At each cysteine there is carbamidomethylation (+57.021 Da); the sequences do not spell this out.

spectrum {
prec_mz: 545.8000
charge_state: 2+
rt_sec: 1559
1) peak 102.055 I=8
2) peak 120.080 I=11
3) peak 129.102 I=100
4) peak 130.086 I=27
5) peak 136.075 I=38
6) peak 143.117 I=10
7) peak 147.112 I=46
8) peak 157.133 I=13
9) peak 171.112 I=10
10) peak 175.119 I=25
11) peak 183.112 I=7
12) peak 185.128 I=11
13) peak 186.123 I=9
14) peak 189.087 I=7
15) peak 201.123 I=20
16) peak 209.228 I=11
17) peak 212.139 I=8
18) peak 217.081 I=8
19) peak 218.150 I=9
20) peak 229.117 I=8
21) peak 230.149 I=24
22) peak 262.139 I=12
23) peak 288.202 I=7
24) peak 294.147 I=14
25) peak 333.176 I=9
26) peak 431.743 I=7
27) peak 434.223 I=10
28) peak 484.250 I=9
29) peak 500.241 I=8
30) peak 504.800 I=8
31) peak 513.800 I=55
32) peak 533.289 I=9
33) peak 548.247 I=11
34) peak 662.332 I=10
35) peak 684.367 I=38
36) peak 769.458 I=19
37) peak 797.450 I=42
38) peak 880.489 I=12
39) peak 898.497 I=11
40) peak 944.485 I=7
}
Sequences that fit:
- LDRDIALM(+15.99)K - firm
Formula: C46H83N13O15S; Theoretical neutral mass: 1089.5852 Da; Share of listed intensity explained: 61%; Cleavages seen: 5 of 8; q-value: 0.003; Source protein: Prothrombin (F2, P00734); Organism: Homo sapiens; Measured neutral mass: 1089.585 Da; Specificity: one end was not made by the enzyme; Residues whose order the peaks leave open: L1-D2, R3-D4, I5-A6
Annotation:
129.102	y1-H2O
130.086	y1-NH3
147.112	y1
201.123	a2
229.117	b2
230.149	y2-CH4SO
294.147	y2
431.743	y7++
500.241	b4
513.800	prec-CH4SO++
684.367	b6
769.458	a7
797.450	b7
880.489	b8-CH4SO
944.485	b8

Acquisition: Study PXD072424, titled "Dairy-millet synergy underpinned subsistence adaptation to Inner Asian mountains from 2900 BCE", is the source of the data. Species: Homo sapiens. Sample conditions: material: dental calculus; extract: EDTA demineralization, FASP tryptic digest. Digestion was done with trypsin. Acquisition was done on Q Exactive HF.